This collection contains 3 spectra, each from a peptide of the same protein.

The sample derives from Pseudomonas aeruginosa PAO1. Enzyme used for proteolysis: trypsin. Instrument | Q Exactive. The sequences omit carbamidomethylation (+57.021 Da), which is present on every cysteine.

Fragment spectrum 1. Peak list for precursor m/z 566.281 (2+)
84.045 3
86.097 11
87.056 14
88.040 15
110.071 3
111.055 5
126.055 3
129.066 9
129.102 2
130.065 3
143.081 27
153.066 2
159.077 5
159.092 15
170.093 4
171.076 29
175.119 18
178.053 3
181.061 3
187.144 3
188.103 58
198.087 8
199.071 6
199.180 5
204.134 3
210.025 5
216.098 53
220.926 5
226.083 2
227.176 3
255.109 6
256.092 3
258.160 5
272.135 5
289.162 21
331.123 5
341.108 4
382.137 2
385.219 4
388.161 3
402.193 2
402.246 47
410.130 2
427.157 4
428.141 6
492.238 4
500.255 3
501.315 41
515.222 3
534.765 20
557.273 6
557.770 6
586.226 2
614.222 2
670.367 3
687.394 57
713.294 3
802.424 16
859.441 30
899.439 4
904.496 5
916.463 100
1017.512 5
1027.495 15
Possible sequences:
* NTGGDWVLNR	confident, 99%
Fragment matches: imm L/I (86.097) | a1 (87.056) | imm D (88.040) | internal-TG (159.077) | imm W (159.092) | y1 (175.119) | a2 (188.103) | b2-H2O (198.087) | b2-NH3 (199.071) | b2 (216.098) | b3-H2O (255.109) | b3-NH3 (256.092) | y2-NH3 (272.135) | y2 (289.162) | internal-TGGD (331.123) | y3-NH3 (385.219) | y3 (402.246) | b5-H2O (427.157) | b5-NH3 (428.141) | y9-H2O^2+ (500.255) | y4 (501.315) | precursor-H2O^2+ (557.273) | precursor-NH3^2+ (557.770) | b6-NH3 (614.222) | y5-NH3 (670.367) | y5 (687.394) | b7-NH3 (713.294) | y6 (802.424) | y7 (859.441) | y8-NH3 (899.439) | y8 (916.463) | y9 (1017.512)

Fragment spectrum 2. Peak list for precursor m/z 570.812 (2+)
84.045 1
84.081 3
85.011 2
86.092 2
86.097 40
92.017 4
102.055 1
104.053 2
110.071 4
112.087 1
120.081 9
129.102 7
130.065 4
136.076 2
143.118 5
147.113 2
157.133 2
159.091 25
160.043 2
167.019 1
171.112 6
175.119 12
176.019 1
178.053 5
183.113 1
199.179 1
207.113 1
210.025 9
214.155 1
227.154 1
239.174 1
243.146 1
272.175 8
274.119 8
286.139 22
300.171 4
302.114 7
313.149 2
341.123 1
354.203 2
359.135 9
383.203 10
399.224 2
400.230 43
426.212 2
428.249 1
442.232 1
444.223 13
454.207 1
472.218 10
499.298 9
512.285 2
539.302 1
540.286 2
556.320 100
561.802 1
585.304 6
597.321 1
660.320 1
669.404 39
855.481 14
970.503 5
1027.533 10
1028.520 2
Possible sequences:
* LGDWLGVPQR	confident, 99%
Fragment matches: imm Q-NH3 (84.045) | imm L/I (86.097) | imm R-NH3 (112.087) | a2 (143.118) | imm W (159.091) | b2 (171.112) | y1 (175.119) | internal-WL-CO (272.175) | internal-DW-CO (274.119) | b3 (286.139) | internal-WL (300.171) | internal-DW (302.114) | internal-GDW (359.135) | y3-NH3 (383.203) | y3 (400.230) | y7^2+ (428.249) | a4 (444.223) | b4-H2O (454.207) | b4 (472.218) | y4 (499.298) | y5 (556.320) | precursor-H2O^2+ (561.802) | b5 (585.304) | y6 (669.404) | y7 (855.481) | y8 (970.503) | y9 (1027.533)

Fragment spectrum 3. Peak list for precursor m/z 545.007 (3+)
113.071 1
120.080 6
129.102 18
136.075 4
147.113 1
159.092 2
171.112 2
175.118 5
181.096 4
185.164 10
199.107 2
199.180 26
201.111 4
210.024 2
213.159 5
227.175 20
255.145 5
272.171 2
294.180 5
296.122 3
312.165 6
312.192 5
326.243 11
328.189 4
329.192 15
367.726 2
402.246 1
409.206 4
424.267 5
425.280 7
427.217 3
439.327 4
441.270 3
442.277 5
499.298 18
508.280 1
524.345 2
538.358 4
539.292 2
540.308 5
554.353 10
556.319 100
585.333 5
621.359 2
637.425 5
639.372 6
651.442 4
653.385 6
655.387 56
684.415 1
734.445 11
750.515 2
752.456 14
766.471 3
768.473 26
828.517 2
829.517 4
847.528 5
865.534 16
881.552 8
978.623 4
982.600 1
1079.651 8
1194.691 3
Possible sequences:
* LLVLDPTLLVGGLGPR	confident, 99%
Fragment matches: internal-GL (171.112) | y1 (175.118) | internal-PT-H2O (181.096) | internal-LV-CO (185.164) | internal-PT (199.107) | a2 (199.180) | internal-LV (213.159) | b2 (227.175) | y2-NH3 (255.145) | y2 (272.171) | internal-PTL-H2O (294.180) | y3-NH3 (312.165) | internal-PTL (312.192) | b3 (326.243) | internal-VLD (328.189) | y3 (329.192) | y4-H2O (424.267) | internal-LDPT (427.217) | b4 (439.327) | internal-LVLD (441.270) | y4 (442.277) | y5 (499.298) | internal-PTLLV (524.345) | y6-NH3 (539.292) | b5 (554.353) | y6 (556.319) | y7 (655.387) | b7-H2O (734.445) | b7 (752.456) | y8 (768.473) | b8-H2O (847.528) | b8 (865.534) | y9 (881.552) | b9 (978.623) | y10 (982.600) | y11 (1079.651) | y12 (1194.691)

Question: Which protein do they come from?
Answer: Heme-transport protein, PhuT (phuT, Q9HV90).

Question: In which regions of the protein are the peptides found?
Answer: LGDWLGVPQR (129-138), NTGGDWVLNR (186-195), LLVLDPTLLVGGLGPR (257-272).

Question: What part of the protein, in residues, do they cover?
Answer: Sequence coverage: 36/297 residues, 12%.